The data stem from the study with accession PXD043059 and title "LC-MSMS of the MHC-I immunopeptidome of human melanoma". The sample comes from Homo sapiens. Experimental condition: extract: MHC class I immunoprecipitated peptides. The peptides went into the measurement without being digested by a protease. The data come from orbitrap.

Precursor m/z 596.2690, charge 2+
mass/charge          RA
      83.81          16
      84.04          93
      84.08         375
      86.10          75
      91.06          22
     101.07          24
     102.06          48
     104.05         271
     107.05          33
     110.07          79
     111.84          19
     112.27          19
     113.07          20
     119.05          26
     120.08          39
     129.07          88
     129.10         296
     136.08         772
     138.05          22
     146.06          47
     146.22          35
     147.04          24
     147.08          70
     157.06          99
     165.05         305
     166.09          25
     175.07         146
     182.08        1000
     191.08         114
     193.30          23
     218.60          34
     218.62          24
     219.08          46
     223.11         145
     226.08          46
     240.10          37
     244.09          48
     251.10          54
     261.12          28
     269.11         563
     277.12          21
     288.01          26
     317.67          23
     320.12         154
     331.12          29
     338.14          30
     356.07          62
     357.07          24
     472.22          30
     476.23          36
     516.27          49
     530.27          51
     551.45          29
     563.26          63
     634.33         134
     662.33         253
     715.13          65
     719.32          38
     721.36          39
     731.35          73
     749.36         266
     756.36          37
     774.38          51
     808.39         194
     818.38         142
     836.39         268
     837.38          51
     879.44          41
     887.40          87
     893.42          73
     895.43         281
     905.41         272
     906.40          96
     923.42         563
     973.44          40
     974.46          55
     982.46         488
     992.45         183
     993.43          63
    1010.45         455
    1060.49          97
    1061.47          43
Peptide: MSTRSVSSSSY, 99%
Molecular formula: C47H78N14O20S; Calculated mass: 1190.5238 Da; Precursor error: -0.3 ppm; Matched intensity: 71%; Backbone bonds with an ion: 10 of 10; Source protein: Vimentin (VIM, P08670); Protein's organism: Homo sapiens; Order not shown by the fragments: none
Annotated peaks: {"Imm-M": 104.05, "Imm-Y": 136.08, "internal SS-CO": 147.08, "internal SS-H2O": 157.06, "internal SS": 175.07, "y1": 182.08, "a2": 191.08, "b2": 219.08, "y2-H2O": 251.10, "y2": 269.11, "b3": 320.12, "b4": 476.23, "b5": 563.26, "a6": 634.33, "b6": 662.33, "a7": 721.36, "b7-H2O": 731.35, "b7": 749.36, "a8": 808.39, "b8-H2O": 818.38, "b8": 836.39, "a9": 895.43, "b9-H2O": 905.41, "b9-NH3": 906.40, "b9": 923.42, "y9": 973.44, "a10": 982.46, "b10-H2O": 992.45, "b10-NH3": 993.43, "b10": 1010.45, "y10": 1060.49}